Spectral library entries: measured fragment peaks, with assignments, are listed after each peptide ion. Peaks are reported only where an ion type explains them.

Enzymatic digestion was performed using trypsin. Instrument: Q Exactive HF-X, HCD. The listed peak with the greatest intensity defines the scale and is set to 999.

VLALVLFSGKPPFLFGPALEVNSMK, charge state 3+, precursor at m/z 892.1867
120.083 121 F immonium
129.104 322 y1-H2O
147.114 48 y1
169.099 58 internal PA
185.131 116 internal LA
185.167 327 a2
186.126 215 internal GK
213.162 512 b2
261.162 51 internal LF
273.159 217 internal SGK
284.200 999 b3
298.216 121 internal LAL
326.248 56 internal LVL
342.186 54 internal PPF
365.189 73 y3
369.290 279 a4
397.286 687 b4
420.228 119 internal FSGK
455.269 56 internal PPFL
468.359 110 a5
479.235 121 y4
494.766 255 y9++
496.355 386 b5
523.275 60 y10++
578.302 136 y5
602.340 58 internal PPFLF
609.441 126 b6
707.349 158 y6
756.513 63 b7
820.433 145 y7
823.945 855 y15++
916.500 121 y17++
917.004 186 y17++ isotope
960.020 182 y18++
988.528 331 y9
1033.554 316 y19++
1045.547 389 y10
1090.100 291 y20++
1139.642 147 y21++
1192.619 246 y11
1305.695 64 y12
1549.820 52 y14
1550.813 55 y14 isotope
1646.886 375 y15
ID confidence: near certain, 99%

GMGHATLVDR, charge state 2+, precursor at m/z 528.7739
110.073 940 H immonium
158.094 96 y1-NH3
161.077 147 a2
175.121 799 y1
355.159 303 a4
383.156 195 b4
389.219 92 y3
406.230 413 y7++
434.741 419 y8++
454.191 149 b5
500.259 115 y9++
603.354 552 y5
674.392 999 y6
811.449 87 y7
868.474 228 y8
ID confidence: near certain, 99%

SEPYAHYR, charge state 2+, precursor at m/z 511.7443
102.056 23 E immonium
110.073 321 H immonium
136.077 58 Y immonium
175.121 83 y1
189.089 434 a2
209.106 29 internal AH
217.085 214 b2
233.131 252 internal PY-CO
261.127 114 internal PY
332.165 42 internal PYA
338.186 62 y2
355.177 46 y5++
403.706 999 y6++
459.219 54 y7-H2O++
469.222 18 internal PYAH
475.248 122 y3
529.261 17 y4-NH3
546.286 388 y4
632.288 28 internal PYAHY
709.351 271 y5
789.375 42 y6-NH3
806.405 640 y6
ID confidence: near certain, 99%

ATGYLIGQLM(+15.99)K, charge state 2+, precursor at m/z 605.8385
129.104 999 y1-H2O
130.088 155 y1-NH3
136.078 520 Y immonium
145.099 360 a2
147.115 358 y1
155.084 191 b2-H2O
173.094 348 b2
212.106 403 b3-H2O
230.153 159 y2-CH4SO
294.152 279 y2
299.175 148 internal IGQ
322.145 172 internal TGY
334.182 168 internal GYL
365.187 429 a4
393.184 184 b4
407.237 187 y3
478.272 162 a5
506.263 133 b5
528.323 428 y5-CH4SO
592.321 983 y5
641.410 306 y6-CH4SO
705.407 752 y6
754.491 277 y7-CH4SO
818.492 439 y7
1038.574 234 y9
ID confidence: near certain, 99%

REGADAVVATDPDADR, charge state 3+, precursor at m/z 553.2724
143.120 46 internal AV-CO
145.099 23 internal AT-CO
155.083 34 internal AT-H2O
171.115 68 internal AV
173.095 31 internal AT
175.121 149 y1
213.090 23 internal DP
217.085 35 internal TD
258.112 24 internal EGA
287.139 179 y5++
300.644 39 b6++
344.653 19 y6++
350.179 85 b7++
361.188 211 y3
399.714 67 b8++
421.690 53 y8-H2O++
471.227 36 y9-H2O++
476.216 57 y4
529.243 198 b5
556.244 30 y5-NH3
573.270 999 y5
600.281 543 b6
671.358 172 a7
688.298 117 y6
699.351 875 b7
770.426 70 a8
789.347 202 y7
798.421 231 b8
841.468 23 a9
842.369 69 y8-H2O
860.385 234 y8
869.458 62 b9
941.447 47 y9-H2O
959.455 99 y9
1085.532 30 b11
ID confidence: near certain, 99%